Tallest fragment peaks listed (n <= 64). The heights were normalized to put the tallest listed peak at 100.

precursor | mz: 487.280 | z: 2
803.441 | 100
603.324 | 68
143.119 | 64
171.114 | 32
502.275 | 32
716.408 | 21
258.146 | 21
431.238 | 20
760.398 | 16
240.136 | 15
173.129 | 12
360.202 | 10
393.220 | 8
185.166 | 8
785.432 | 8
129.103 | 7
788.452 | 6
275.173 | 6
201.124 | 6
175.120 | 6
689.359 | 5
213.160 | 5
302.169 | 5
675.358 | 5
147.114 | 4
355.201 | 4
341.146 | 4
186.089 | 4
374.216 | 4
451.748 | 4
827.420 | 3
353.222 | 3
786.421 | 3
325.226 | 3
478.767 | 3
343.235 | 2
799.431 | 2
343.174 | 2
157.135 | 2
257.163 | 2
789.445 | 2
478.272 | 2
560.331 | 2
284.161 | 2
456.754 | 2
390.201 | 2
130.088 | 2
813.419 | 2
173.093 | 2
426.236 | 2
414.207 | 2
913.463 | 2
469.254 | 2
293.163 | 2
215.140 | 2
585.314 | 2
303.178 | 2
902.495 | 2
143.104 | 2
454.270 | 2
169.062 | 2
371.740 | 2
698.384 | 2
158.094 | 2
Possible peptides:
#1 AVSLTAAGQR | 99%
Mods: none | Intensity explained: 79% | Protein: P-loop containing nucleoside triphosphate hydrolase (DEACI_2532, A0A8S0X605) | Organism: Acididesulfobacillus acetoxydans | Order not fixed by the main ion series: A1-V2
Peak labels: 175.120 y1; 303.178 y2; 360.202 y3; 431.238 y4; 502.275 y5; 603.324 y6; 302.169 y6++; 716.408 y7; 803.441 y8; 171.114 b2; 258.146 b3; 799.431 b9; 158.094 y1-NH3; 343.174 y3-NH3; 414.207 y4-NH3; 585.314 y6-H2O; 293.163 y6-H2O++; 785.432 y8-H2O; 786.421 y8-NH3; 393.220 y8-H2O++; 240.136 b3-H2O; 353.222 b4-H2O; 454.270 b5-H2O; 143.119 a2; 478.272 precursor-H2O++; 478.767 precursor-NH3++; 173.093 internal-TA; 173.129 internal-SL-CO; 186.089 internal-GQ; 201.124 internal-SL; 215.140 internal-LT

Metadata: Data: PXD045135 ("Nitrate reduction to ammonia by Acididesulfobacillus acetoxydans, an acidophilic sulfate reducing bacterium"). Organism(s): Acididesulfobacillus acetoxydans. Recorded for this sample: strain: DSM 29876; material: cells; medium: anoxic basal medium with glycerol and yeast extract; time: mid-exponential phase; treatment: nitrate as electron acceptor (20 mM nitrate). Peptides were generated by digestion with trypsin. Acquisition: HCD on Orbitrap Exploris 480.